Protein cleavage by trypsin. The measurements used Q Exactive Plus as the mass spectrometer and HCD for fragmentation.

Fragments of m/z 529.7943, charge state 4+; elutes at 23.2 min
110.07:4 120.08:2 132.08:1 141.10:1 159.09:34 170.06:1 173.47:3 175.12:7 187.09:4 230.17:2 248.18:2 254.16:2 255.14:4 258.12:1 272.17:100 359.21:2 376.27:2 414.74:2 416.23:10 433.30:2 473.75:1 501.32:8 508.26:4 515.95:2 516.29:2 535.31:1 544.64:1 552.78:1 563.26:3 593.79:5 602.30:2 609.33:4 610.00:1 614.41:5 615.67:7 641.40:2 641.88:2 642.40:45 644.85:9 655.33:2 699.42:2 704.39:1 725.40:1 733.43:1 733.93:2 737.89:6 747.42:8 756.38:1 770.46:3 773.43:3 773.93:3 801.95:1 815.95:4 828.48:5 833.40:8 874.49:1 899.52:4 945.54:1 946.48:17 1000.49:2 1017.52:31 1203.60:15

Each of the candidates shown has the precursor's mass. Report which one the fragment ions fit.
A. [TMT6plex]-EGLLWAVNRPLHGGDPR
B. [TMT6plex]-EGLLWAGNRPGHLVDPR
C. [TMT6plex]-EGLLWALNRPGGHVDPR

[TMT6plex]-EGLLWALNRPGGHVDPR (C). Count of matched b and y ions: 11 for A, 12 for B and 15 for C.

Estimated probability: 99%
Annotated peaks: y1 175.12, y2 272.17, y10^2 552.78, y11^2 609.33, y12^2 644.85, y13^2 737.89, b1 359.21, b2 416.23, b4 642.40, b5 828.48, b6 899.52, b9^2 641.88, b12^2 747.42, b13^2 815.95, b15^3 615.67, y2-18 254.16, y2-17 255.14, a3 501.32, a4 614.41, int WA 258.12, int PGGHVD 563.26, immonium H 110.07, immonium W 159.09, whole tag 230.17